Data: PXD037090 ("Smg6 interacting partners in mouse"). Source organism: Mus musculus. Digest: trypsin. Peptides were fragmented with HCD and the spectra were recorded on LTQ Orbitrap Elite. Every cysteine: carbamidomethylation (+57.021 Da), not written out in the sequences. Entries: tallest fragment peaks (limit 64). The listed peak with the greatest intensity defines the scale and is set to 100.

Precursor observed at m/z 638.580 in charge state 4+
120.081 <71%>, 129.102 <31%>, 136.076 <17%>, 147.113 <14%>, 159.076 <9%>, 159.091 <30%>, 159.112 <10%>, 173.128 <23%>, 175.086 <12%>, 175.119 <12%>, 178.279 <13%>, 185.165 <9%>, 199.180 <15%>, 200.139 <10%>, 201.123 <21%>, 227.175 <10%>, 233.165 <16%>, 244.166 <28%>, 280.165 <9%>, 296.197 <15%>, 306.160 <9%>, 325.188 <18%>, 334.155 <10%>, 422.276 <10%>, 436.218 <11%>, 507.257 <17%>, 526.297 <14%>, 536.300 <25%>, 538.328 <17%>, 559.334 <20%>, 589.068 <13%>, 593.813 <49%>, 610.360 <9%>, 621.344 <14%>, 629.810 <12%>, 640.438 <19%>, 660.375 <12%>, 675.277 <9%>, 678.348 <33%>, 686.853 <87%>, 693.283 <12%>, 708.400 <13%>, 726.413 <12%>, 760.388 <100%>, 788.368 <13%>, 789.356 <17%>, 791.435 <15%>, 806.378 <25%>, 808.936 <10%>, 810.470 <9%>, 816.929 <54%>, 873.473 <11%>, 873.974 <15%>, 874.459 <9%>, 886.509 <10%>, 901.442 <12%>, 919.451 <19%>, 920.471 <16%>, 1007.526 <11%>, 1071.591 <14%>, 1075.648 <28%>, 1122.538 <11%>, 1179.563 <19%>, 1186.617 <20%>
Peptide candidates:
1) ASFNSGELLLFWDGQDVIHFKK (very strong, 99%)
Modified residues: none | Molecular formula: C120H175N29O33 | Matched intensity: 54% | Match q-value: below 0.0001 | Measured neutral mass: 2550.291 Da
Marked peaks:
  147.113 y1
  422.276 y3
  559.334 y4
  886.509 y7
  1071.591 y9
  536.300 y9²⁺
  1186.617 y10
  593.813 y10²⁺
  686.853 y11²⁺
  760.388 y12²⁺
  507.257 y12³⁺
  816.929 y13²⁺
  873.473 y14²⁺
  159.076 b2
  693.283 b7
  919.451 b9
  129.102 y1-H2O
  675.277 b7-H2O
  901.442 b9-H2O
  199.180 internal LL-CO
  227.175 internal LL
  306.160 internal FW-CO
  334.155 internal FW
  120.081 immonium F
  159.091 immonium W
  873.974 y14²⁺ iso1